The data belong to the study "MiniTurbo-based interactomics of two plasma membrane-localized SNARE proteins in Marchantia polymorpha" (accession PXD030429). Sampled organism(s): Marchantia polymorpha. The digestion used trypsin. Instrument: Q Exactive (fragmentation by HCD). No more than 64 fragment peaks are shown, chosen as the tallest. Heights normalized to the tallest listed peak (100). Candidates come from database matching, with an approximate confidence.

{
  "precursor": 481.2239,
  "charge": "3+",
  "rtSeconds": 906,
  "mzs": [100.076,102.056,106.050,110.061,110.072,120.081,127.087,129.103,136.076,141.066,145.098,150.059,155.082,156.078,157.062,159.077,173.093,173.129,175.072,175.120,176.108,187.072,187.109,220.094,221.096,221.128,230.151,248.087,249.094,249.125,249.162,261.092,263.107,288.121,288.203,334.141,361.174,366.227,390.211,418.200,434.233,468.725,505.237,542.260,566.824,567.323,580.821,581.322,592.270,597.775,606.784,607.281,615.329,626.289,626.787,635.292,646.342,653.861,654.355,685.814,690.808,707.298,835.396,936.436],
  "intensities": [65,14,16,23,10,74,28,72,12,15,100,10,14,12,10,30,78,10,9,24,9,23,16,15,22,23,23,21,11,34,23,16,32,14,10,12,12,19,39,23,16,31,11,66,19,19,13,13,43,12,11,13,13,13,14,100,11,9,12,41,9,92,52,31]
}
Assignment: ATGEFTKDSDNTR, 99%
Mods: none; Chemical formula: C58H92N18O25; Precursor error: +1.2 ppm; Source protein: Coatomer subunit beta (AXG93_369s1130, A0A176VSJ2); Protein positions: 707-719; Observed mass: 1440.650 Da
Identified fragments:
175.120: y1 +R
390.211: y3 +NT
505.237: y4 +D
592.270: y5 +S
707.298: y6 +D
835.396: y7 +K
418.200: y7 2+
936.436: y8 +T
468.725: y8 2+
542.260: y9 2+ +F
606.784: y10 2+ +E
635.292: y11 2+ +G
685.814: y12 2+ +T
173.093: b2 +AT
607.281: b6
597.775: y10-H2O 2+
626.289: y11-H2O 2+
155.082: b2-H2O
145.098: a2
141.066: TG-H2O internal
159.077: TG internal
187.072: GE internal
221.128: FT-CO internal
230.151: TK internal
249.125: FT internal
288.121: TGE internal
334.141: GEF internal
102.056: immonium E
120.081: immonium F
626.787: y11-H2O 2+ 13C